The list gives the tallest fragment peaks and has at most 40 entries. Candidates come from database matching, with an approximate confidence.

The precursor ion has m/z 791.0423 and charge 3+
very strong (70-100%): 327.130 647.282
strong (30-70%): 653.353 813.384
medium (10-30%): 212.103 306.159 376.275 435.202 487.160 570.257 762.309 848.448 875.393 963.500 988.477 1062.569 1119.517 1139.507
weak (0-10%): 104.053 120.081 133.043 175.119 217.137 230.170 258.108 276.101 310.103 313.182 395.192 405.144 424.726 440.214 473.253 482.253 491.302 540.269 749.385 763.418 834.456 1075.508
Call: (tmt)-M(ox)YIC(cam)PNDLMILDPDEMR 0.99
Elemental formula: C98[13C]4H164N23[15N]O32S4 | Intensity explained: 74% | Bonds covered: 12 of 16 | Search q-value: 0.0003 | Measured neutral mass: 2370.105 Da | Cleavage: one end was not made by the enzyme
Annotated peaks:
104.05  imm. M
133.04  imm. C(cam)
175.12  y1
212.10  int. PN
230.17  intact tag
306.16  y2
327.13  int. PND
435.20  y3
440.21  int. PNDL
487.16  int. C(cam)PND
540.27  b2
647.28  y5
653.35  b3
749.39  b4-CH4SO
762.31  y6
813.38  b4
875.39  y7
988.48  y8
1075.51  b7-CH4SO
1119.52  y9
1139.51  b7

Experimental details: The sample was sourced from Oceanidesulfovibrio marinus. Sample conditions: run type: fraction series; strain: CS1; material: cells. The peptides come from proteins digested with trypsin. MS2 spectra: HCD, acquired on Q Exactive Plus.